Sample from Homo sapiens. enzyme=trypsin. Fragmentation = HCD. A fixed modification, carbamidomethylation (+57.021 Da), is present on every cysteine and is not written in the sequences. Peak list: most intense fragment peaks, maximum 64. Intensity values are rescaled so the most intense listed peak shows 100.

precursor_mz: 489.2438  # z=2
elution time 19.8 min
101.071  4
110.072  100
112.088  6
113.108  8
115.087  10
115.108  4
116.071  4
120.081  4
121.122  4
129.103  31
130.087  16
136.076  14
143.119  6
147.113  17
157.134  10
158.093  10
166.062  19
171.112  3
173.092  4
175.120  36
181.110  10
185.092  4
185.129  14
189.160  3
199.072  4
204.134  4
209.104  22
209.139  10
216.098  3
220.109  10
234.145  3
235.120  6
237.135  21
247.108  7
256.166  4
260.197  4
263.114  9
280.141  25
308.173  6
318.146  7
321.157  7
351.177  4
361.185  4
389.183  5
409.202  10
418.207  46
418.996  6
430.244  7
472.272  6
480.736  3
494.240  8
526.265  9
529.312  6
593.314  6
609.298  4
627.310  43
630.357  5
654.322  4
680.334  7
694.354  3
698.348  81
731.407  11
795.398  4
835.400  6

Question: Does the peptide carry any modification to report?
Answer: Yes. On the peptide: carbamylation on the N-terminus.

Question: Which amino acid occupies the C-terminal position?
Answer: R, arginine.

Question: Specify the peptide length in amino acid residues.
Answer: Length: 8 residues.

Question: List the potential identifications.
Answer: (carb)-VHATSTYR
Match confidence: confident

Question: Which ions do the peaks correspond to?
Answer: Imm-H at 110.072 | Imm-R-NH3 at 112.088 | a1 at 115.087 | Imm-Y at 136.076 | y1-NH3 at 158.093 | AT internal at 173.092 | y1 at 175.120 | HA-CO internal at 181.110 | HA internal at 209.104 | b2 at 280.141 | y2-NH3 at 321.157 | b3 at 351.177 | y7-H2O++ at 409.202 | y7++ at 418.207 | precursor-NH3++ at 480.736 | y4 at 526.265 | y5-H2O at 609.298 | y5 at 627.310 | y6-H2O at 680.334 | y6 at 698.348 | y7 at 835.400

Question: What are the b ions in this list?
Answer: b2 and b3.